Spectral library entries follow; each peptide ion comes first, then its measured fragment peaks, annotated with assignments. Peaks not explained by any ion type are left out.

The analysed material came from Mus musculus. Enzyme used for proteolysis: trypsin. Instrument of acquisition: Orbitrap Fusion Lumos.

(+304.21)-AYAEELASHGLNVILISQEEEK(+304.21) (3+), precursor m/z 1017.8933
102.06	95	imm. E
110.07	833	imm. H
136.08	94	imm. Y
171.11	96	int. GL
195.09	107	int. HG
225.10	124	int. SH
305.22	354	cleaved tag
376.25	161	b1
422.22	102	int. HGLN
451.32	573	y1
539.32	151	b2
580.37	160	y2
610.36	162	b3
629.83	108	b9-H2O²⁺
630.33	149	b9-H2O²⁺+i
638.84	110	b9²⁺
667.34	521	b10²⁺
709.40	197	y3
723.89	316	b11²⁺
739.40	262	b4
780.91	880	b12²⁺
781.40	999	b12²⁺+i
830.44	486	b13²⁺
838.46	152	y4
868.44	753	b5
886.99	216	b14²⁺
981.52	343	b6
1052.55	410	b7
1053.55	739	y6
1121.60	197	b8-H2O
1139.60	288	b8
1279.71	153	y8
Estimated probability: 99%

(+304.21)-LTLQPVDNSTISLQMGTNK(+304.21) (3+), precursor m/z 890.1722
101.07	73	imm. Q
169.13	100	int. PV-CO
173.13	58	int. IS-CO
197.13	44	int. PV
201.13	43	int. IS
230.08	28	int. DN
242.15	41	int. LQ
299.10	29	int. DNS-H2O
305.22	167	cleaved tag
312.16	147	int. PVD
317.11	42	int. DNS
418.30	137	b1
426.20	101	int. PVDN
451.32	300	y1
513.23	46	int. PVDNS
519.35	151	b2
565.37	120	y2
604.44	32	a3
614.41	47	b3-H2O
632.43	273	b3
666.41	61	y3
723.44	231	y4
732.50	77	a4
760.49	999	b4
854.47	113	y5
928.62	35	a6
939.59	31	b6-NH3
956.62	120	b6
965.51	78	y6-NH3
982.54	39	y6
1071.65	59	b7
1182.66	35	y8
1185.70	38	b8
1356.75	36	b10-NH3
Estimated probability: 99%